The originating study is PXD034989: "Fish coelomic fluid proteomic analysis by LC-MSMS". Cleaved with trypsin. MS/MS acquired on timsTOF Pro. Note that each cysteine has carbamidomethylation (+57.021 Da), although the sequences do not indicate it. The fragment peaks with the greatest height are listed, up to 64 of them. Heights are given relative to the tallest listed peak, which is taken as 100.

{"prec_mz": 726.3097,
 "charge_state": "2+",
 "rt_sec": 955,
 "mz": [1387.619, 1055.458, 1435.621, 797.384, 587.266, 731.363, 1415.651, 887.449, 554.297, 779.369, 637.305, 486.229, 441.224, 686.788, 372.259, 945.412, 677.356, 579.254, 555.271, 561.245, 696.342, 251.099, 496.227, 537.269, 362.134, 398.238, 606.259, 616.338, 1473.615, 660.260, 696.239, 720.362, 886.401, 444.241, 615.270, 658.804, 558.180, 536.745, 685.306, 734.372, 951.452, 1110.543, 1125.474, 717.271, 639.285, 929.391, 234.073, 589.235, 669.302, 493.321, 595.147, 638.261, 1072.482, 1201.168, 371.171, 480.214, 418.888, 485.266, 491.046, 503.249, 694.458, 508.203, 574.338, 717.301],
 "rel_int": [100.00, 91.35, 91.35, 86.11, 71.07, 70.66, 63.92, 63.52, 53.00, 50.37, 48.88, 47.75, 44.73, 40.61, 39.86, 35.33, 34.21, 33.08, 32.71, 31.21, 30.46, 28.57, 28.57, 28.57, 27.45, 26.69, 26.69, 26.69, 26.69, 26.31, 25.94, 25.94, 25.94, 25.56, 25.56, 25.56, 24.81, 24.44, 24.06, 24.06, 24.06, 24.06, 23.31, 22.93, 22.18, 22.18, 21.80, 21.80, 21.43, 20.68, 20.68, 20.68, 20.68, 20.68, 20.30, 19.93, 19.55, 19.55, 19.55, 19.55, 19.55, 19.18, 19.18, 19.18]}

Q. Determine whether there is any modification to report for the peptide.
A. Yes. Present: oxidation on M5.

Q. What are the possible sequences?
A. DYTQM(ox)NELHER (confidence 0.99)

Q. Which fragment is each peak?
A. 1055.458 is y8-NH3 | 797.384 is y6 | 587.266 is y9(2+) | 554.297 is y4 | 779.369 is y6-H2O | 441.224 is y3 | 555.271 is y9-CH4SO(2+) | 251.099 is a2 | 537.269 is y4-NH3 | 362.134 is b3-H2O | 536.745 is y8(2+) | 1072.482 is y8 | 508.203 is b4 | 717.301 is parent-H2O(2+)

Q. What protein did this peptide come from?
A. Glutathione peroxidase 1 (gpx1b, A0A9Q9WF44, Cyprinus carpio), residues 45 to 55 (shared; other genes: 4).

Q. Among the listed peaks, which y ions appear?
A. y3, y4, y6, y8 and y9.

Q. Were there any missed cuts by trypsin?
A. Count: 0.

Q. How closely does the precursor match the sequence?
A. Computed m/z 726.3146, giving -6.8 ppm error.